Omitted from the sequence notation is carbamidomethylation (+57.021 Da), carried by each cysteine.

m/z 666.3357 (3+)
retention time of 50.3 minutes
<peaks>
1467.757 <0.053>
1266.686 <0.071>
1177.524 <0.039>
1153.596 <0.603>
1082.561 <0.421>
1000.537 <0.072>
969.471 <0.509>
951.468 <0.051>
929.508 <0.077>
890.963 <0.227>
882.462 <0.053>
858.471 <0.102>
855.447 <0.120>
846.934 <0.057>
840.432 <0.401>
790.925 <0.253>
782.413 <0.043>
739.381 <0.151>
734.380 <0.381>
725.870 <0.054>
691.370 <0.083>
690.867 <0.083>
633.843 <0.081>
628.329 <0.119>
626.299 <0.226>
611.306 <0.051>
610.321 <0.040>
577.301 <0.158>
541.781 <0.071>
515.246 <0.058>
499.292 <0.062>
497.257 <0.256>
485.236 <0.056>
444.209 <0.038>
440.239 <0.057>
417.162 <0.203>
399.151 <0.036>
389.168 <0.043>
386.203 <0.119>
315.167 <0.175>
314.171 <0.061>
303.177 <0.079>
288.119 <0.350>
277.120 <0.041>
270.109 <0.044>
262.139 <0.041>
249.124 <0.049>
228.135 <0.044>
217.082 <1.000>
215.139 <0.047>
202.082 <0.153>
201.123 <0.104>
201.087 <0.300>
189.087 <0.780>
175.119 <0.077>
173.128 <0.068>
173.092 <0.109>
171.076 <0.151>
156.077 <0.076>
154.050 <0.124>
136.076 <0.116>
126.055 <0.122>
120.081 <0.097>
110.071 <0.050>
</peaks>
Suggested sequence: SEAEISNIALETLEGHQR [near certain, 99%]
Elemental formula: C83H137N25O32
Calculated mass: 1995.9861 Da
Cleavages seen: 16 of 17
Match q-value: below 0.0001
Protein match: Flotillin (flot1b, A0A8D3CFD5)
Precursor neutral mass: 1995.985 Da
Residues the ladder does not order: S1-E2
Fragment assignments: 175.119: y1; 303.177: y2; 440.239: y3; 497.257: y4; 626.299: y5; 739.381: y6; 840.432: y7; 969.471: y8; 485.236: y8++; 1082.561: y9; 541.781: y9++; 1153.596: y10; 577.301: y10++; 1266.686: y11; 633.843: y11++; 690.867: y12++; 1467.757: y13; 734.380: y13++; 790.925: y14++; 855.447: y15++; 890.963: y16++; 217.082: b2; 288.119: b3; 417.162: b4; 951.468: y8-H2O; 725.870: y13-NH3++; 782.413: y14-NH3++; 846.934: y15-NH3++; 270.109: b3-H2O; 399.151: b4-H2O; 189.087: a2; 389.168: a4; 173.092: int(EA-CO); 173.128: int(IS-CO); 201.087: int(EA); 201.123: int(IS); 202.082: int(SN); 215.139: int(TL); 228.135: int(NI); 314.171: int(AEI); 315.167: int(ISN); 386.203: int(SNIA); 444.209: int(EISN); 110.071: Imm-H; 691.370: y12++ isotope

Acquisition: The sample analysed here came from Scophthalmus maximus. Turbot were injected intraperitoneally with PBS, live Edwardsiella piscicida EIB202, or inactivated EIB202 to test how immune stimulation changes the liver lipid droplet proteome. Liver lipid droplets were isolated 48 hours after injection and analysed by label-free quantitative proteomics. Recorded for this sample: material: liver lipid droplets; time: 48 hours post-injection; treatment: PBS injection (control). Protease: trypsin. The measurements used Q Exactive HF as the mass spectrometer and HCD for fragmentation.